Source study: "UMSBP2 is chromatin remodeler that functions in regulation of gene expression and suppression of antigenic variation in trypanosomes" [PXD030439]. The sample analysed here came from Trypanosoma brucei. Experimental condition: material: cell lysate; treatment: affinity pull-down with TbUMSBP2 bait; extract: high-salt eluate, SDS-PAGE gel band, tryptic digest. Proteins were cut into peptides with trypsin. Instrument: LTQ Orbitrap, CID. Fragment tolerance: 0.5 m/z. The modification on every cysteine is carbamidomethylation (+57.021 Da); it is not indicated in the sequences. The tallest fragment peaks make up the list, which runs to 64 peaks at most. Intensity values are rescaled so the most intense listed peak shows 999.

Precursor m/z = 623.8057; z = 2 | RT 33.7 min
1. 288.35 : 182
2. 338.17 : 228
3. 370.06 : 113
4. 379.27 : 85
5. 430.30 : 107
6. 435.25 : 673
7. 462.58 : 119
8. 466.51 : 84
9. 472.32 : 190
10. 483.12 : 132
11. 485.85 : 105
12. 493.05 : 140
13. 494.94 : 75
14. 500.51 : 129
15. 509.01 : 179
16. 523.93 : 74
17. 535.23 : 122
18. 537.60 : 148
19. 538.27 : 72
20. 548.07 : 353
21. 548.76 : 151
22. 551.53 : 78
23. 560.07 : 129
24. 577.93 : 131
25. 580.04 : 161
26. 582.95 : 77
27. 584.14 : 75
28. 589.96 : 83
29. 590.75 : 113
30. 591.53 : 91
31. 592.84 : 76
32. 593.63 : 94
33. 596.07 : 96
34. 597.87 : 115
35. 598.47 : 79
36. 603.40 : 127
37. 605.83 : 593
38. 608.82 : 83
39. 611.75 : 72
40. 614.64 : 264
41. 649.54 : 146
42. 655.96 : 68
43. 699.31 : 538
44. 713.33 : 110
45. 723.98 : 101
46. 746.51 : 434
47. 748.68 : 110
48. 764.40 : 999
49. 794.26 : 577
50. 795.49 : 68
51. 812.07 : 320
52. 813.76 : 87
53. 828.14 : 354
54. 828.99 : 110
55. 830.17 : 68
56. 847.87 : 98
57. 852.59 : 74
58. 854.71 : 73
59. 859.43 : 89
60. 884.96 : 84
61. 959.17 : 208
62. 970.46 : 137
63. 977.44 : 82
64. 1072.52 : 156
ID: [Gln->pyro-Glu]-QEELDTLM[Oxidation]LR, probability 99%
Modifications: cyclisation to pyroglutamate on the N-terminus and oxidation on M8 | Formula: C52H87N13O20S | Precursor mass error: +4.6 ppm | Matched intensity: 31% | Protein: phosphopyruvate hydratase (Tb10.70.4740, Q38BV6) | Position in protein: 85-94 | Protein's organism: Trypanosoma brucei | Observed mass: 1245.597 Da
Assignments:
y2+: 288.35
y3+: 435.25
y4+: 548.07
y5+: 649.54
y6+: 764.40
b3+: 370.06
b4+: 483.12
b5+: 598.47
b6+: 699.31
b9+: 1072.52
y8-H2O++: 494.94